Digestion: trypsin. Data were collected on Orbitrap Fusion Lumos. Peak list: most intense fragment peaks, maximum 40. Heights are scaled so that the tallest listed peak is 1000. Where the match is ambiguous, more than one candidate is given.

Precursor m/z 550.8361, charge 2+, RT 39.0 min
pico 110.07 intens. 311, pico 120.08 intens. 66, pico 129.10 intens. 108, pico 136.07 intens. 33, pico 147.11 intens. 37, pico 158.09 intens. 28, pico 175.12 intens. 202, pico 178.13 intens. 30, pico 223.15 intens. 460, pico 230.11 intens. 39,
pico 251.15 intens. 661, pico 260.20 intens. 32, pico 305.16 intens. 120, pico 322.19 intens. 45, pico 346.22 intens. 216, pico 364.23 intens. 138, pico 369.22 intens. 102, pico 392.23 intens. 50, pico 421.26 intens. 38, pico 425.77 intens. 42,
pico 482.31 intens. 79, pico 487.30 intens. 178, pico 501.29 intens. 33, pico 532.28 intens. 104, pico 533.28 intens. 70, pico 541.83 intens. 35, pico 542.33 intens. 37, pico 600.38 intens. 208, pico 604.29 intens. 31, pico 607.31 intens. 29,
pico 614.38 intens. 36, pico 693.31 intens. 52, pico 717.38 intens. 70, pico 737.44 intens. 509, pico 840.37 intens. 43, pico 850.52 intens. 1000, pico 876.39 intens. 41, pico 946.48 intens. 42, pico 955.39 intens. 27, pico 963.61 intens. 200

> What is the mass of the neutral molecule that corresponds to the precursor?
1099.658 Da, where the mass equals 2 times (m/z − 1.00728).

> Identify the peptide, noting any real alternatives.
HLLHLAIQR
Match confidence: 99%

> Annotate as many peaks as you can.
y1 +R 175.12 | y4 +AIQ 487.30 | y5 +L 600.38 | y6 +H 737.44 | y6++ 369.22 | y7 +L 850.52 | y7++ 425.77 | y8 +L 963.61 | y8++ 482.31 | b2 +HL 251.15 | b3 +L 364.23 | b4 +H 501.29 | b5 +L 614.38 | y1-NH3 158.09 | b3-H2O 346.22 | a2 223.15 | precursor-H2O++ 541.83 | precursor-NH3++ 542.33 | internal HLA 322.19 | imm. H 110.07